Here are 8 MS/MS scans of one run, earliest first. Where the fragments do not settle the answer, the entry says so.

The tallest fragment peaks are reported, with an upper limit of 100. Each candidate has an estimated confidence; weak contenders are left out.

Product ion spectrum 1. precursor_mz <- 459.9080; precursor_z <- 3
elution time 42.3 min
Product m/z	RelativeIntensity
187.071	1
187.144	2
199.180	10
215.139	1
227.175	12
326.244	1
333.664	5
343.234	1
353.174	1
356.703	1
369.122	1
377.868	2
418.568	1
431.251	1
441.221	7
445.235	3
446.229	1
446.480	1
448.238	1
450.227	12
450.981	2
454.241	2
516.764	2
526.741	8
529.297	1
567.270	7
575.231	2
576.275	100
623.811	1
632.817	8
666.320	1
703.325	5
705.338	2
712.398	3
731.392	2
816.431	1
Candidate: ILVDRDPDGAVAH
Confidence: 90%
Modifications: none | Calculated mass: 1376.7048 Da | Intensity explained: 75%
Ion assignments:
* 199.180 = a2+
* 227.175 = b2+
* 326.244 = b3+
* 333.664 = y7++
* 356.703 = b6++
* 454.241 = y5+
* 526.741 = y10++
* 567.270 = y11-H2O++
* 576.275 = y11++
* 623.811 = y12-H2O++
* 632.817 = y12++
* 666.320 = y7+
* 712.398 = b6+

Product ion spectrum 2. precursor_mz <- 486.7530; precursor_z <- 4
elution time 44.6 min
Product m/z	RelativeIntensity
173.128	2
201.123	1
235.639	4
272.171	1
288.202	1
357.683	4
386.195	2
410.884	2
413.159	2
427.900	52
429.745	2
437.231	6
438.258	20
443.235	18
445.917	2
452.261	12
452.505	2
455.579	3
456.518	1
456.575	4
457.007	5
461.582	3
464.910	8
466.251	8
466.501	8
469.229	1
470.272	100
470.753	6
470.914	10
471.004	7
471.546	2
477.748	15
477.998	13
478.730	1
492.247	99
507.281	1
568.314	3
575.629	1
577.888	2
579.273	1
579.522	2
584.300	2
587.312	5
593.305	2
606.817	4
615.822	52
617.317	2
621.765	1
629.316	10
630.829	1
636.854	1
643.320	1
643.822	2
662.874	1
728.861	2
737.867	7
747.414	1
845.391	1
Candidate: IRPQRPFYDGPM[Oxidation]PTPR
Confidence: 85%
Other candidates: other, 15%
Modifications: oxidation on M12 | Calculated mass: 1942.9836 Da | Intensity explained: 61%
Ion assignments:
* 235.639 = y4++
* 272.171 = y2+
* 357.683 = y6++
* 386.195 = y7++
* 410.884 = b10+++
* 443.235 = b11+++
* 452.261 = y4-H2O+
* 470.272 = y4+
* 470.753 = precursor-CH4SO++++
* 471.004 = precursor-CH4SO++++ isotope
* 492.247 = b12+++
* 587.312 = b9++
* 606.817 = b10-H2O++
* 615.822 = b10++
* 728.861 = b12-H2O++
* 737.867 = b12++

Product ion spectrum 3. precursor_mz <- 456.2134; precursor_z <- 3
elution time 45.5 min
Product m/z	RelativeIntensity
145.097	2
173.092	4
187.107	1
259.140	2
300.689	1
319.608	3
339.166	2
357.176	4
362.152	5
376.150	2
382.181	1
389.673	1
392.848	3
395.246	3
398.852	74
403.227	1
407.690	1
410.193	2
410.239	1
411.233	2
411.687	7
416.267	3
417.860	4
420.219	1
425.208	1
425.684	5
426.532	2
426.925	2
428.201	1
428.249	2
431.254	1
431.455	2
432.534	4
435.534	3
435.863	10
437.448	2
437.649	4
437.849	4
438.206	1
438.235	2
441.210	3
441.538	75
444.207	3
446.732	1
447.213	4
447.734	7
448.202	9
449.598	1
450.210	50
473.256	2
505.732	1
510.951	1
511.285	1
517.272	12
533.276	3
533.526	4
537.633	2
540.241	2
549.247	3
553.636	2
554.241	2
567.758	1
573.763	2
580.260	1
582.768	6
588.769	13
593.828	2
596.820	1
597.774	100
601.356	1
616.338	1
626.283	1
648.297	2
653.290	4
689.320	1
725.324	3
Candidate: ATPSENLVPSSAR with a calcium ion in place of two protons (+37.947 Da) (unlocalised)
Confidence: 90%
Ion assignments:
* 145.097 = a2+
* 173.092 = b2+
* 259.140 = y5++
* 339.166 = b4-H2O+
* 357.176 = b4+
* 398.852 = y11+++
* 420.219 = y4+
* 432.534 = y12+++
* 450.210 = precursor-H2O+++
* 505.732 = y9++
* 517.272 = y5+
* 540.241 = y10-H2O++
* 549.247 = y10++
* 588.769 = y11-H2O++
* 597.774 = y11++
* 616.338 = y6+
* 648.297 = y12++

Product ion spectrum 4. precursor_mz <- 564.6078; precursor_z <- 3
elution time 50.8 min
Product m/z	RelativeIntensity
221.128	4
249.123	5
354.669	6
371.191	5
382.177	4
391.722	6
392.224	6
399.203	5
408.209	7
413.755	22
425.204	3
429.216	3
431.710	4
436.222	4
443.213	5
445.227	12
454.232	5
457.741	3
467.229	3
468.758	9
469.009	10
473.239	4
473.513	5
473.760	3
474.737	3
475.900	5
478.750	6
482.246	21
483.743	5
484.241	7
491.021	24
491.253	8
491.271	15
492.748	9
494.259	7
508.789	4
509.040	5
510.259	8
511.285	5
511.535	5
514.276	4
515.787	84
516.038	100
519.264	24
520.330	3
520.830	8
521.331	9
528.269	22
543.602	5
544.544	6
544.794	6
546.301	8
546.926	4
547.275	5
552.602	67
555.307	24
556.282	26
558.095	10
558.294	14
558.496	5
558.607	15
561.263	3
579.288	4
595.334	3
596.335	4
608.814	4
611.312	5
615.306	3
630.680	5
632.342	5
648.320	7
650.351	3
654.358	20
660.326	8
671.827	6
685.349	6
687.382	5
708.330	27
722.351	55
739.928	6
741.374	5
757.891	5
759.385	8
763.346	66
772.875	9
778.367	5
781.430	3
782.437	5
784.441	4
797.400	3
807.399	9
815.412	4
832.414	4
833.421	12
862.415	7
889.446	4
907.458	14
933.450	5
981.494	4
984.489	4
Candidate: FTTNANHVVFN[Deamidated]GAGNK
Confidence: 55%
Other candidates: FTTNANHVVFNGAGN[Deamidated]K, 5%; other, 40%
Same sequence; the site is what is uncertain.
Ion assignments under the best match:
* 221.128 = a2+
* 249.123 = b2+
* 354.669 = y7++
* 443.213 = b8++
* 445.227 = y9-NH3++
* 483.743 = b9-H2O++
* 492.748 = b9++
* 558.607 = precursor-H2O+++
* 561.263 = y6+
* 579.288 = y11++
* 671.827 = y13++
* 708.330 = y7+
* 722.351 = y14++
* 772.875 = y15++
* 807.399 = y8+
* 889.446 = y9-NH3+
* 984.489 = b9+

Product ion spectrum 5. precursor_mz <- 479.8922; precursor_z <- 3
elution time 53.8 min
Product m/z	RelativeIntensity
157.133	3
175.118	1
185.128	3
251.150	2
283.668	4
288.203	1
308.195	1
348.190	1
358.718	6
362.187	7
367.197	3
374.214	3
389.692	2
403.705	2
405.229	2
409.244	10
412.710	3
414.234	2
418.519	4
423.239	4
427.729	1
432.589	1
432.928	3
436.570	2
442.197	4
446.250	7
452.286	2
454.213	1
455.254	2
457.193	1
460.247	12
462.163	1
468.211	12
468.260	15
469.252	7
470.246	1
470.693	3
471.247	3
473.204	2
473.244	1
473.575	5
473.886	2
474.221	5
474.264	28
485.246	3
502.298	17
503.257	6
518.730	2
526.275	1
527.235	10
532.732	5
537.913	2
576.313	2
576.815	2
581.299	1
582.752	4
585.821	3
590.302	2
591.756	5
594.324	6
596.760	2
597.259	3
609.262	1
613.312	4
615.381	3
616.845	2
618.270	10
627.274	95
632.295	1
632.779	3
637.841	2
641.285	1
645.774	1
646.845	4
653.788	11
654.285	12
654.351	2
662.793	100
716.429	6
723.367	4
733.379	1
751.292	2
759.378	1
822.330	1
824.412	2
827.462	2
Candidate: IAAEIAQAEEQAR, carrying a calcium ion in place of two protons (+37.947 Da) at an undetermined site
Confidence: 90%
Ion assignments:
* 157.133 = a2+
* 175.118 = y1+
* 185.128 = b2+
* 367.197 = b4-H2O+
* 374.214 = y3+
* 418.519 = y11+++
* 442.197 = y12+++
* 470.693 = y8++
* 473.886 = precursor-H2O+++
* 474.221 = precursor-NH3+++
* 485.246 = y4-H2O+
* 503.257 = y4+
* 527.235 = y9++
* 582.752 = y10-H2O++
* 591.756 = y10++
* 618.270 = y11-H2O++
* 627.274 = y11++
* 653.788 = y12-H2O++
* 654.285 = y12-NH3++
* 662.793 = y12++

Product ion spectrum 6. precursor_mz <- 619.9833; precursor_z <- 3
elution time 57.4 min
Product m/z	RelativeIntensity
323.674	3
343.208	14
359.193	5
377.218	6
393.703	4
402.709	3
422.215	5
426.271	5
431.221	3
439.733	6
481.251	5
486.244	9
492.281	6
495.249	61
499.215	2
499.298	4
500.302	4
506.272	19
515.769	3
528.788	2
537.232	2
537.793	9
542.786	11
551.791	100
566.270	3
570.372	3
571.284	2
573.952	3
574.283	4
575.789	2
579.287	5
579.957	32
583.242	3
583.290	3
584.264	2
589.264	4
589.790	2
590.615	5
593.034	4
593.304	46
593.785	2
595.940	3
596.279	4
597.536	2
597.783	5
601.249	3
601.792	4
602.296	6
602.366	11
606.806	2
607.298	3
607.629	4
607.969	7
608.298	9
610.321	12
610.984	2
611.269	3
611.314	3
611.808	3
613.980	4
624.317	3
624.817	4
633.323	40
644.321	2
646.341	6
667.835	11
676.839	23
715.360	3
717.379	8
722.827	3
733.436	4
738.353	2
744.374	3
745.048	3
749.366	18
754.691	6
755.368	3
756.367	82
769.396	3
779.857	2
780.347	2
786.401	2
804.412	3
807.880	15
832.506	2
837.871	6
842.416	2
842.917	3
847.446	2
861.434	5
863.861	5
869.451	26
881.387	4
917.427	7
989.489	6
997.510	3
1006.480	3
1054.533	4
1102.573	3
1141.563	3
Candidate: unknown

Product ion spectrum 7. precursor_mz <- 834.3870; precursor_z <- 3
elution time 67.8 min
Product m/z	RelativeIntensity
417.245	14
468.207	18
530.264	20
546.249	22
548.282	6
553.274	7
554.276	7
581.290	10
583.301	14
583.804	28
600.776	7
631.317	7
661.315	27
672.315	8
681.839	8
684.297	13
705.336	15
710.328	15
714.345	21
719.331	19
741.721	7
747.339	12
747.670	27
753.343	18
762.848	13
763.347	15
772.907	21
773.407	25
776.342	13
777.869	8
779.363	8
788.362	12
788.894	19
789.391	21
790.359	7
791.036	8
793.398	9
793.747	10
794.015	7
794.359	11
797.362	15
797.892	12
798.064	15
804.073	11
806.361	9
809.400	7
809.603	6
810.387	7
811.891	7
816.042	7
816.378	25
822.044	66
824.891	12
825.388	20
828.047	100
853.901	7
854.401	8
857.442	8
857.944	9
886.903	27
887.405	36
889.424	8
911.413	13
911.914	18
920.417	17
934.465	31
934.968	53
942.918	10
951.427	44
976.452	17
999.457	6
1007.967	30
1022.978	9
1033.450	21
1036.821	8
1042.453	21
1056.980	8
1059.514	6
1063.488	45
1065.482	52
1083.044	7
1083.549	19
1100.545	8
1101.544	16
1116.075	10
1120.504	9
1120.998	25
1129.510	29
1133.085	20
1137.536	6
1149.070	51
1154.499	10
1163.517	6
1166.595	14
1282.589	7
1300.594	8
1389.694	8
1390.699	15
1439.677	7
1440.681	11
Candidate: EIQDLEDTERAHSSLDEDLER selected as M+1
Confidence: 99%
Modifications: none | Calculated mass: 2499.1361 Da | Intensity explained: 48%
Ion assignments:
* 417.245 = y3+
* 468.207 = b4-H2O+
* 581.290 = b5-H2O+
* 600.776 = y10++
* 661.315 = y5+
* 705.336 = y12-H2O++
* 710.328 = b6-H2O+
* 714.345 = y12++
* 719.331 = b12++
* 753.343 = y19+++
* 762.848 = b13++
* 763.347 = b13++ isotope
* 776.342 = y6+
* 791.036 = y20+++
* 797.362 = b14-H2O++
* 806.361 = b14++
* 828.047 = precursor-H2O+++
* 853.901 = b15-H2O++
* 854.401 = b15-H2O++ isotope
* 886.903 = y15++
* 887.405 = y15++ isotope
* 889.424 = y7+
* 911.413 = b16-H2O++
* 911.914 = b16-NH3++
* 920.417 = b16++
* 942.918 = y16-NH3++
* 951.427 = y16++
* 976.452 = y8+
* 999.457 = y17-NH3++
* 1007.967 = y17++
* 1033.450 = b18-H2O++
* 1042.453 = b18++
* 1063.488 = y9+
* 1065.482 = y18++
* 1120.504 = y19-H2O++
* 1120.998 = y19-NH3++
* 1129.510 = y19++
* 1163.517 = b20++
* 1282.589 = b11-H2O+
* 1300.594 = b11+

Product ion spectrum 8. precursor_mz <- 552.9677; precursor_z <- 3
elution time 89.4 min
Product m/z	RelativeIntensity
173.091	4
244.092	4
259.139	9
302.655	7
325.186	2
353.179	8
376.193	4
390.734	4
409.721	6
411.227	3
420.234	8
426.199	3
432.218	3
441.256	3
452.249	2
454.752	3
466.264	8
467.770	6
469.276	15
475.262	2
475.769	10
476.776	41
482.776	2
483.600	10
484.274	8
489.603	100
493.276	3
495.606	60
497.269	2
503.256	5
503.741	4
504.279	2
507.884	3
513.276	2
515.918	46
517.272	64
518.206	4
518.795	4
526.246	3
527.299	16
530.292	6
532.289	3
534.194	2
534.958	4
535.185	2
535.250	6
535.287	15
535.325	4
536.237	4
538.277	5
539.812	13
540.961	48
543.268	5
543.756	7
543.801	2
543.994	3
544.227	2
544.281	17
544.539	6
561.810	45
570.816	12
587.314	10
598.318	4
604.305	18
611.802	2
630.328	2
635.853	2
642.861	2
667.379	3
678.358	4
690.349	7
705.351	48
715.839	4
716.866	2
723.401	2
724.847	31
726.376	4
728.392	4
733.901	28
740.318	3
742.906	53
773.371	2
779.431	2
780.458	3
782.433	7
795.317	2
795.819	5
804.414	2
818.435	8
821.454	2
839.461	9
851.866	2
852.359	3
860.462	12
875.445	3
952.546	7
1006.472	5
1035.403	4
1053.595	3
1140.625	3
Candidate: ATPTLNQLLTSPSSAR
Confidence: 99%
Modifications: none | Calculated mass: 1655.8842 Da | Intensity explained: 39%
Ion assignments:
* 173.091 = b2+
* 259.139 = y5++
* 302.655 = y6++
* 353.179 = y7++
* 409.721 = y8++
* 466.264 = y9++
* 469.276 = LNQL internal
* 484.274 = b5+
* 495.606 = y14+++
* 517.272 = y5+
* 530.292 = y10++
* 587.314 = y11++
* 598.318 = b6+
* 604.305 = y6+
* 667.379 = PTLNQL internal
* 705.351 = y7+
* 726.376 = b7+
* 733.901 = y14-H2O++
* 742.906 = y14++
* 818.435 = y8+
* 821.454 = b8-H2O+
* 839.461 = b8+
* 952.546 = b9+
* 1053.595 = b10+
* 1140.625 = b11+

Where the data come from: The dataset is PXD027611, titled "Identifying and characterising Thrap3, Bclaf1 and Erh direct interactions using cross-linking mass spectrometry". Sample source (organism): Mus musculus. The sample: strain: mouse embryonic stem cells; material: nuclear extract; treatment: DSSO cross-linking; extract: anti-ARID1A immunoprecipitation, high-pH reversed-phase fractionated. Enzymatic digestion was performed using trypsin. Fragmentation by CID; spectra measured on Orbitrap Fusion Lumos.